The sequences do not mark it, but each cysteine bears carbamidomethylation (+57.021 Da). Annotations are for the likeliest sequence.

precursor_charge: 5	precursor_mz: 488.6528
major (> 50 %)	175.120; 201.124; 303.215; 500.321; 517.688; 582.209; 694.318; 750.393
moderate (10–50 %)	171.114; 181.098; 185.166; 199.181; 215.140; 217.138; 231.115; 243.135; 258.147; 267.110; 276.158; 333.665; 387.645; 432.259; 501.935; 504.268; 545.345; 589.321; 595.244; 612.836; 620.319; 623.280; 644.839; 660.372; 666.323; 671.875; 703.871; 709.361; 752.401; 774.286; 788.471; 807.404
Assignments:
175.120 y1
303.215 y2
432.259 y3
545.345 y4
660.372 y5
788.471 y6
589.321 y9^2
703.871 y11^2
752.401 y12^2
501.935 y12^3
595.244 b6
694.318 b7
807.404 b8
644.839 y10-NH3^2
671.875 y11-CH4SO^2
666.323 a7
215.140 internal-IE-CO
243.135 internal-IE
258.147 internal-EK
267.110 internal-EH
Best candidate: AAEHEGVIEPTQELM[Oxidation]KDIEKR
Chance of being right: 0.99
Modified residues: oxidation on M15; Calculated mass: 2438.2111 Da; Precursor error: +6.7 ppm; Matched intensity: 52%; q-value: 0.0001; Observed mass: 2438.228 Da; Order taken from the database: A1-G6, T11-Q12, E13-M15

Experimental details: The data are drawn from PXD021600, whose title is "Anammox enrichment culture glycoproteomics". The study's record names Candidatus Kuenenia stuttgartensis and Candidatus Brocadia sapporoensis. Recorded for this sample: material: enrichment culture biomass. Digested with trypsin. These are HCD spectra acquired on Q Exactive.